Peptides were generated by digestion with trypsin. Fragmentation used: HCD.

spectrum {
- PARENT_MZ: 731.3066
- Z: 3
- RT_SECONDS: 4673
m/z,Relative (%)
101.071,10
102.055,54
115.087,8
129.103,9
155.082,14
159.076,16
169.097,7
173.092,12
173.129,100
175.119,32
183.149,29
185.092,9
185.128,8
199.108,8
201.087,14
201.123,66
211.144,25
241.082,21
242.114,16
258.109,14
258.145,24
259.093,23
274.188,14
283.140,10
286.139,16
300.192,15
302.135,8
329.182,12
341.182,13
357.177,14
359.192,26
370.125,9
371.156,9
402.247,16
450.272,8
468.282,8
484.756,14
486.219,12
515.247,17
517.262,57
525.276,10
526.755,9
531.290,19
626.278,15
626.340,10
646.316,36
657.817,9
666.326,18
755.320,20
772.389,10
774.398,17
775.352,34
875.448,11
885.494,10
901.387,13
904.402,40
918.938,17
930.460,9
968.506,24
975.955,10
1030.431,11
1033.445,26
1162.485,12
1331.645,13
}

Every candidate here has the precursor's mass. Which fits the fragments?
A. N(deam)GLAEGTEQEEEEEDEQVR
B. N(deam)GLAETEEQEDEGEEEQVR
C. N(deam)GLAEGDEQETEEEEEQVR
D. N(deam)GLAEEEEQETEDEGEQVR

Result: A, N(deam)GLAEGTEQEEEEEDEQVR. Per candidate, the matched b and y ions number 14 for A, 7 for B, 7 for C and 7 for D.

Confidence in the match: very strong
Peaks accounted for: imm. Q at 101.07; imm. E at 102.06; y1 at 175.12; internal-AEG at 258.11; a3 at 258.15; y2 at 274.19; b3 at 286.14; a4 at 329.18; b4 at 357.18; y3 at 402.25; b5 at 486.22; y4 at 531.29; b7-H2O at 626.28; y5 at 646.32; b8-H2O at 755.32; y6 at 775.35; b9 at 901.39; y7 at 904.40; b10 at 1030.43; y8 at 1033.45; y9 at 1162.49